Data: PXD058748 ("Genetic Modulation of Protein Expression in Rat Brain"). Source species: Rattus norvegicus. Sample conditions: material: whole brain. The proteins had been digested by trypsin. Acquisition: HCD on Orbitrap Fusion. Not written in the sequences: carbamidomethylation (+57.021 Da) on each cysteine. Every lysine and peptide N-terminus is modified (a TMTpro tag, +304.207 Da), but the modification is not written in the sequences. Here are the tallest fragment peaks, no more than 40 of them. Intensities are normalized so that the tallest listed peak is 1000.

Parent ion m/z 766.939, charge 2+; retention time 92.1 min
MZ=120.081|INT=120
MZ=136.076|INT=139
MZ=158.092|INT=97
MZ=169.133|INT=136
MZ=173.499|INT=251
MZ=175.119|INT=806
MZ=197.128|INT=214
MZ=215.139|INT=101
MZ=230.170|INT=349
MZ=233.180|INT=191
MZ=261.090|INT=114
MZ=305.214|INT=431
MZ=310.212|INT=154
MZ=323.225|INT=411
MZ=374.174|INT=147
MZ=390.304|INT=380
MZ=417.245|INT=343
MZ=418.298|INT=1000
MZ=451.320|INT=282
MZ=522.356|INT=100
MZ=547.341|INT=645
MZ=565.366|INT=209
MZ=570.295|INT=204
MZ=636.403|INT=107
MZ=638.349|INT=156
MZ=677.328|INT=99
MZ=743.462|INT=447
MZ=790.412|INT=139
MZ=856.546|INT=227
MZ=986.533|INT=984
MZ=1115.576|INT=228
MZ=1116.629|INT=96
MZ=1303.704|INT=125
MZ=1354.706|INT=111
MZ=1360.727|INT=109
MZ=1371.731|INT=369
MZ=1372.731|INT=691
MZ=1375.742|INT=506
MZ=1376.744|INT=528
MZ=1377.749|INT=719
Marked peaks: 418.298 [b1]; 986.533 [y8]; 175.119 [y1]; 547.341 [b2]; 743.462 [b4]; 305.214 [whole tag]; 390.304 [a1]; 417.245 [y3]; 1115.576 [y9]; 856.546 [b5]; 197.128 [PV internal]; 570.295 [PVIME internal]; 310.212 [PVI internal]; 374.174 [IME internal]; 790.412 [y6]; 169.133 [PV-28 internal]; 261.090 [ME internal]; 677.328 [y5]; 158.092 [y1-17]; 1116.629 [b7]
Proposed sequence: LEPVIMELER
Est. probability: 99%
Alternative assignments: none found
Theoretical neutral mass: 1531.8605 Da
Share of listed intensity explained: 55%
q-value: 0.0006